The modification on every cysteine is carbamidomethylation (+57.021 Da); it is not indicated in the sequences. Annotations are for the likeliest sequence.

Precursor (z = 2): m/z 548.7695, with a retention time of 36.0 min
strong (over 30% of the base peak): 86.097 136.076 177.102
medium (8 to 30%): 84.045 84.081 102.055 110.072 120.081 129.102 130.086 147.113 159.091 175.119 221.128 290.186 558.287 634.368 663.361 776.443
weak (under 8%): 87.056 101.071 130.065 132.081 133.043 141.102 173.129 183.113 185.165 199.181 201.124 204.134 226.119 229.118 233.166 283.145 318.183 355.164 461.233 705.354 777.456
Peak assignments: y1 +K = 147.11, y2 +G = 204.13, y5 +GAE = 461.23, y6 +P = 558.29, y7 +F = 705.35, b2 +LD = 229.12, y1-H2O = 129.10, y1-NH3 = 130.09, a2 = 201.12, int PGA = 226.12, int PGAE = 355.16, E-H2O immonium = 84.05, K-NH3 immonium = 84.08, L/I immonium = 86.10, E immonium = 102.06, F immonium = 120.08, Y immonium = 136.08
What it could be:
#1 LDYFPGAEGK, 0.99
PTMs: none; Monoisotopic mass: 1095.5237 Da; Error: +0.7 ppm; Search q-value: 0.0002; Observed mass: 1095.524 Da

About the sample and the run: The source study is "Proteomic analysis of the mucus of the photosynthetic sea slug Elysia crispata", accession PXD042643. The sample under study is from Elysia crispata. Experimental condition: material: mucus; time: adult. The peptides come from proteins digested with trypsin. Instrument used: Q Exactive. Fragmentation used: HCD.